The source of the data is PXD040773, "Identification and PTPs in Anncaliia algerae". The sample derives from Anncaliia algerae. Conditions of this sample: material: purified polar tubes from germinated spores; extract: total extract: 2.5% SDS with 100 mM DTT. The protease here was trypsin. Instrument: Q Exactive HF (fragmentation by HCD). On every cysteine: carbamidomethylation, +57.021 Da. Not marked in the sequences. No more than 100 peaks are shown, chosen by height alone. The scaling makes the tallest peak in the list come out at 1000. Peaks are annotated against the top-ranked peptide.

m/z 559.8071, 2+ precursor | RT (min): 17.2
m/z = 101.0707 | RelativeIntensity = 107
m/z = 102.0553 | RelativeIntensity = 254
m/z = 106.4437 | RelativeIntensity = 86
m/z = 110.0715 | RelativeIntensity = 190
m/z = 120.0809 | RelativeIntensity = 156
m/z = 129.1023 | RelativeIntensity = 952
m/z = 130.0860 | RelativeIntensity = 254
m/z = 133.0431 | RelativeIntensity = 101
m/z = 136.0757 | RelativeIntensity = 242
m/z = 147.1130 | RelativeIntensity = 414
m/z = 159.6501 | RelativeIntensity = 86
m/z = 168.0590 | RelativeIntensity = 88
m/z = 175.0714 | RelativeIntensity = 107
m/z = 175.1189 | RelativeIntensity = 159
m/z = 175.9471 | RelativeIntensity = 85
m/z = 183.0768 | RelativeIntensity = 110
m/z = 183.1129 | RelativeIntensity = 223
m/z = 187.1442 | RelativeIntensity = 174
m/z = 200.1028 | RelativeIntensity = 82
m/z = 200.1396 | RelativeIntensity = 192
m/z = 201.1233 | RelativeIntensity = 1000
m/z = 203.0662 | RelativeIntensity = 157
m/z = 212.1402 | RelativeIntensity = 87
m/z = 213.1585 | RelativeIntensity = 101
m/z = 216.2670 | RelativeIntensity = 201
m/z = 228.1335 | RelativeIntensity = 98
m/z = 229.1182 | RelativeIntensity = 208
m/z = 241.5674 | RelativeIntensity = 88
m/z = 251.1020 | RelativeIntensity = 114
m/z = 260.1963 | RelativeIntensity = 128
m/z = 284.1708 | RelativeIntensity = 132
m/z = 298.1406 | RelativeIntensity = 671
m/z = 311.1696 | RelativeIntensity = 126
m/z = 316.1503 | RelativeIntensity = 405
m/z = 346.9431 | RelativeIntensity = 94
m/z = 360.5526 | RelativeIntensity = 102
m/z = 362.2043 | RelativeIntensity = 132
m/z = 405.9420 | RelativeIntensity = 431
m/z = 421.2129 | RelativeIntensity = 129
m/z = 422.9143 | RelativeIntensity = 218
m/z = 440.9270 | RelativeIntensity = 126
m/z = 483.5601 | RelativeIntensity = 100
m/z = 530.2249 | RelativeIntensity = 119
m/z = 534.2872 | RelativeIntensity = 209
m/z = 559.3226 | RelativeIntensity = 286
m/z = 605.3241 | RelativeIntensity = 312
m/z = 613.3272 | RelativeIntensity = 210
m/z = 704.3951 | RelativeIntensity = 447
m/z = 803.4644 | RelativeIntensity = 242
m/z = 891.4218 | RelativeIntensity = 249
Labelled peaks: y1 +K 147.1130, y3 +TN 362.2043, y5 +TA 534.2872, y6 +A 605.3241, y7 +V 704.3951, y8 +V 803.4644, b2 +DS 203.0662, b3 +L 316.1503, y1-H2O 129.1023, y1-NH3 130.0860, b3-H2O 298.1406, a2 175.0714
Shortlist:
* DSLVVATATNK (near certain, 99%)
Chemical formula: C47H83N13O18 | Theoretical neutral mass: 1117.5979 Da | Share of listed intensity explained: 39% | Bonds covered: 7 of 10 | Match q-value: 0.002 | Protein: Uncharacterized protein (H312_01062, A0A059F3B1) | Protein positions: 147-157 | Species: Anncaliia algerae | Precursor neutral mass: 1117.600 Da | Order not shown by the fragments: D1-S2, T7-A8, T9-N10